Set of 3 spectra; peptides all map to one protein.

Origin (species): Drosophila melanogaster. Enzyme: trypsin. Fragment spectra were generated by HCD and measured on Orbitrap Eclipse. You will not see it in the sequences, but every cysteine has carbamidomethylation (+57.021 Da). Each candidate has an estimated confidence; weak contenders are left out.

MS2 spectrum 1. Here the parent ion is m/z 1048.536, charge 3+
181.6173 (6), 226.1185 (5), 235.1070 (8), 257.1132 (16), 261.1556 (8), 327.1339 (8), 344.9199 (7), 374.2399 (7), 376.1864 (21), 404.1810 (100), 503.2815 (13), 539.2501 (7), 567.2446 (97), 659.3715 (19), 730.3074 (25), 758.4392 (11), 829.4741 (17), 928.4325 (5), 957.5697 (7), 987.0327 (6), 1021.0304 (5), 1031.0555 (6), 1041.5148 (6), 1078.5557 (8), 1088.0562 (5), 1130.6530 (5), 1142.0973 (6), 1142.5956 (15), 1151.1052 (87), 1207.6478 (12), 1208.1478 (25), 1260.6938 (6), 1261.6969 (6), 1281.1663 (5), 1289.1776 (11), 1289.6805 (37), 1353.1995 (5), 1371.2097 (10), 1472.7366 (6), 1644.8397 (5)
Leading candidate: [+42.0106]-VDFYYLPGSSPCRSVIMTAKAVGVELNK
How sure: very high
Peaks accounted for: b2+ at 257.1132 | y2+ at 261.1556 | int. YY at 327.1339 | y3+ at 374.2399 | a3+ at 376.1864 | b3+ at 404.1810 | y4+ at 503.2815 | a4+ at 539.2501 | b4+ at 567.2446 | y6+ at 659.3715 | b5+ at 730.3074 | y7+ at 758.4392 | y8+ at 829.4741 | y9+ at 957.5697 | y18++ at 987.0327 | y22-H2O++ at 1142.0973 | y22-NH3++ at 1142.5956 | y22++ at 1151.1052 | y23++ at 1207.6478 | y23++ M+1 at 1208.1478 | y12+ at 1260.6938 | y12+ M+1 at 1261.6969 | y24++ at 1289.1776

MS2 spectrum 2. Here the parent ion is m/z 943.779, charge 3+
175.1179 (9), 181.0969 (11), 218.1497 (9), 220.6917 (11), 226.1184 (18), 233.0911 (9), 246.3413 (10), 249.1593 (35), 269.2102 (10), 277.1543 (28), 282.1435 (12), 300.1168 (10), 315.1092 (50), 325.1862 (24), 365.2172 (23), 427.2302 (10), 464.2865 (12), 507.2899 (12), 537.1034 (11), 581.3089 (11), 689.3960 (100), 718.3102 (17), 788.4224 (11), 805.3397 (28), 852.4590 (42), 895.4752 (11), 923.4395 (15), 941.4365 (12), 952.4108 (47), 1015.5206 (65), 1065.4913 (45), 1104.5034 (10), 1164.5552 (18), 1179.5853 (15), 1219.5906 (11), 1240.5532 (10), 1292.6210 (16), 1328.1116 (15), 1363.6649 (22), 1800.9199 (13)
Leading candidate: LYFDMGTLYQSFANYYYPQVFAK
How sure: very high
Peaks accounted for: y2+ at 218.1497 | int. PQ at 226.1184 | a2+ at 249.1593 | b2+ at 277.1543 | int. PQV at 325.1862 | y3+ at 365.2172 | y4+ at 464.2865 | y6+ at 689.3960 | y7+ at 852.4590 | b8+ at 941.4365 | y8+ at 1015.5206 | b9+ at 1104.5034 | y10+ at 1292.6210 | y11+ at 1363.6649

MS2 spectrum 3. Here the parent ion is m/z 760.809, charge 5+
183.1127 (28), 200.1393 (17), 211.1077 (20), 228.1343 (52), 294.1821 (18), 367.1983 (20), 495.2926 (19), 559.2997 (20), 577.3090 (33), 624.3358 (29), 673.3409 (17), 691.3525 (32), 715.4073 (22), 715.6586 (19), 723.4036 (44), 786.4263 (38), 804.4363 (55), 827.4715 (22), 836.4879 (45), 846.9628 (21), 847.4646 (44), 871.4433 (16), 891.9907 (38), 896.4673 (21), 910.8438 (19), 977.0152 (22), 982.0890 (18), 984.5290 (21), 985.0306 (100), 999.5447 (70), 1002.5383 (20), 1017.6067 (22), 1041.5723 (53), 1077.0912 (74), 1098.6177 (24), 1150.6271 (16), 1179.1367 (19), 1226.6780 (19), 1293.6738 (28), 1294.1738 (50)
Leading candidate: INPQHTIPTLVDNGFALWESRAIQVYLVEKYGK
How sure: very high
Peaks accounted for: a2+ at 200.1393 | b2-NH3+ at 211.1077 | b2+ at 228.1343 | y3+ at 367.1983 | y4+ at 495.2926 | int. PQHTI at 577.3090 | y5+ at 624.3358 | b6-H2O+ at 673.3409 | b6+ at 691.3525 | y6+ at 723.4036 | y20+++ at 786.4263 | b7+ at 804.4363 | y14++ at 827.4715 | y7+ at 836.4879 | y15++ at 891.9907 | b9-H2O+ at 984.5290 | y16++ at 985.0306 | y8+ at 999.5447 | b9+ at 1002.5383 | y17++ at 1041.5723 | y18++ at 1077.0912 | y9+ at 1098.6177 | y19++ at 1150.6271 | y20++ at 1179.1367 | y10+ at 1226.6780 | y22++ at 1293.6738 | y22++ M+1 at 1294.1738

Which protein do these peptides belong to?
Glutathione S-transferase D1 (GstD1, P20432).

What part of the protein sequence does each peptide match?
VDFYYLPGSSPCRSVIMTAKAVGVELNK (2-29), INPQHTIPTLVDNGFALWESRAIQVYLVEKYGK (47-79), LYFDMGTLYQSFANYYYPQVFAK (98-120).

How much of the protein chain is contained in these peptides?
The protein has 209 residues and they cover 84 of them (40%).